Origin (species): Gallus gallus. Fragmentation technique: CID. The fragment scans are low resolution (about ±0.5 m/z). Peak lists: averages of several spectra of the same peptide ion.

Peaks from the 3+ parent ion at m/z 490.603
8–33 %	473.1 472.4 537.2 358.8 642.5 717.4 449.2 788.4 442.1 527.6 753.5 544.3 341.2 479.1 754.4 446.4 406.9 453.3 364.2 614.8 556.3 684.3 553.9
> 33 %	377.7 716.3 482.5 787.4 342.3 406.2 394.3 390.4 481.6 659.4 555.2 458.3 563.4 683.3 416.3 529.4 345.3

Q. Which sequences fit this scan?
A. IQVTIQAGDQAPTK (99%)

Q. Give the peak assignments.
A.
m/z 345.3: y3
m/z 416.3: y4
m/z 544.3: y5
m/z 659.4: y6
m/z 716.3: y7
m/z 358.8: y7++
m/z 787.4: y8
m/z 394.3: y8++
m/z 458.3: y9++
m/z 614.8: y12++
m/z 341.2: b3
m/z 442.1: b4
m/z 555.2: b5
m/z 683.3: b6
m/z 377.7: b7++
m/z 406.2: b8++
m/z 563.4: b11++
m/z 556.3: b5 13C
m/z 684.3: b6 13C
m/z 717.4: y7 13C
m/z 788.4: y8 13C

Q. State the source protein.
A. Vitellogenin-1 (VTG1, P87498), residues 1041 to 1054.

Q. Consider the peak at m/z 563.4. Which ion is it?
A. m/z 563.4 is identified as b11++, representing the first 11 residues (IQVTIQAGDQA), charge 2+.